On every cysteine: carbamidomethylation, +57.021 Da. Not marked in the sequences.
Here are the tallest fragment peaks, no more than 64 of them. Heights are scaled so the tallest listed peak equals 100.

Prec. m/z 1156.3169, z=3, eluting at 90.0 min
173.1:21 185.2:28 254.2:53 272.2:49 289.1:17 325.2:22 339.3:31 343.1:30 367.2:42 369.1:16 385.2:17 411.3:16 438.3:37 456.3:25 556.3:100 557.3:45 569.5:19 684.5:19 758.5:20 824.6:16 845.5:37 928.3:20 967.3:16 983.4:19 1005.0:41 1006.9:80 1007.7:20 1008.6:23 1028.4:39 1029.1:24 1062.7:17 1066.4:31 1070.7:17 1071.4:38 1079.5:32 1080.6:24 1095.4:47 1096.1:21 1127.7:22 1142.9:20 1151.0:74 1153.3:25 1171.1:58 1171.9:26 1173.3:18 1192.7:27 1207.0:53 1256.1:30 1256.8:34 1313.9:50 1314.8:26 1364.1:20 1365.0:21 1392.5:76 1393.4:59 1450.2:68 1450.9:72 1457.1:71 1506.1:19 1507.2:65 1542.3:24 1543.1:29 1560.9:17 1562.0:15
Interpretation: LASIALDGTDVASIKPLLKGPTLLAYSSDPVAAAK (confidence 98%)
Molecular formula: C157H264N38O49; Precursor mass error: -1.3 ppm; Backbone bonds with an ion: 19 of 34; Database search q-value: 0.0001; Protein's organism: Methylorubrum extorquens
Peak identities:
* 185.2 = b2
* 254.2 = b3-H2O
* 272.2 = b3
* 289.1 = y3
* 343.1 = y4-NH3 or b7++
* 367.2 = b4-H2O
* 385.2 = b4
* 438.3 = b5-H2O
* 456.3 = b5
* 556.3 = y6
* 557.3 = y6 M+1
* 569.5 = b6
* 684.5 = b7
* 758.5 = y8
* 824.6 = b17-H2O++ or b9-H2O
* 845.5 = y9
* 1006.9 = y20++
* 1008.6 = y10
* 1028.4 = y31+++
* 1070.7 = y21++
* 1079.5 = y11
* 1080.6 = y11 M+1
* 1171.1 = y23++
* 1192.7 = y12
* 1256.1 = y25++
* 1364.1 = y27++
* 1392.5 = y28++
* 1450.2 = y29++
* 1506.1 = y30++
* 1542.3 = y31++
* 1560.9 = y16
* 1562.0 = y16 M+1

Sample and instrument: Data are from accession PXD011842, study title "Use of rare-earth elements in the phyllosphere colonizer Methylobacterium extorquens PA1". Organism of origin: Methylorubrum extorquens PA1. Cleaved with trypsin. For these measurements the instrument was Orbitrap Fusion and fragmentation was done by HCD. Fragment m/z values are accurate only to about 0.5.